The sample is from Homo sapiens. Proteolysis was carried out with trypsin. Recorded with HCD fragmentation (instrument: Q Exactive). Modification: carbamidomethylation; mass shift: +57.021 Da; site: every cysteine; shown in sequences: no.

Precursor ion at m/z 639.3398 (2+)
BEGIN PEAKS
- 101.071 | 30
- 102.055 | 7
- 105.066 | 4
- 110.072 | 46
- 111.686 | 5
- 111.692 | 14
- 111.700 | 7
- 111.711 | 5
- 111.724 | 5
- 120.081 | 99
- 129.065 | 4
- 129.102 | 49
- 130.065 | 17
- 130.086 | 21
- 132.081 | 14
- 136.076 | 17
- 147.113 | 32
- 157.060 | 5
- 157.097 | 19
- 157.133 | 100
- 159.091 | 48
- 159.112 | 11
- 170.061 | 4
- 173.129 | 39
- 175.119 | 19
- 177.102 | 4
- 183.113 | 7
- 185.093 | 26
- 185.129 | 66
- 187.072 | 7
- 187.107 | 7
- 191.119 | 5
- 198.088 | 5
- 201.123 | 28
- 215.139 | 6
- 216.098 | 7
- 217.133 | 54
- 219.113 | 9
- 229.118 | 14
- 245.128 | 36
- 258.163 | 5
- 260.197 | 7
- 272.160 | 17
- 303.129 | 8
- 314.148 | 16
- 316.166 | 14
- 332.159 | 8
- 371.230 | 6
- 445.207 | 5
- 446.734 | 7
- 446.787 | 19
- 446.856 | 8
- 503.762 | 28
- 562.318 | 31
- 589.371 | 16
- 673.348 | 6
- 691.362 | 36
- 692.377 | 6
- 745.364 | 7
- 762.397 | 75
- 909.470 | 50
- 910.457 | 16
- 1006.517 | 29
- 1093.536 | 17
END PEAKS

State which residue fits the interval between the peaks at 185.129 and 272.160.
Peak-to-peak difference 87.031; matches serine (S), residue mass 87.032.

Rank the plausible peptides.
ALSPFAESSQLK
Confidence in the match: 99%
Alternatives: none found

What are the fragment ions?
y_1 (147.113), y_2 (260.197), y_5 (562.318), y_6 (691.362), y_7 (762.397), y_8 (909.470), y_9 (1006.517), y_9(2+) (503.762), b_2 (185.129), b_3 (272.160), y_1-H2O (129.102), y_1-NH3 (130.086), y_3-NH3 (371.230), y_6-H2O (673.348), y_7-NH3 (745.364), a_2 (157.133), int SP-CO (157.097), int LS-CO (173.129), int LS-H2O (183.113), int SP (185.093), int FA-CO (191.119), int SQ-H2O (198.088), int LS (201.123), int SQ (216.098), int PF-CO (217.133), int FA (219.113), int PF (245.128), int SSQ (303.129), int SPF-H2O (314.148), int PFA (316.166), int SPF (332.159), int PFAE (445.207), immonium Q (101.071), immonium E (102.055), immonium F (120.081)

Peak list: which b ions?
b2 and b3.

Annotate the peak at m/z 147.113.
m/z 147.113, ion y_1, the last residue (K), charge 1+.

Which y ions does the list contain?
y1, y2, y5, y6, y7, y8 and y9.

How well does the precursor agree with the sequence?
Against the calculated m/z of 639.3404, the error is -1.0 ppm.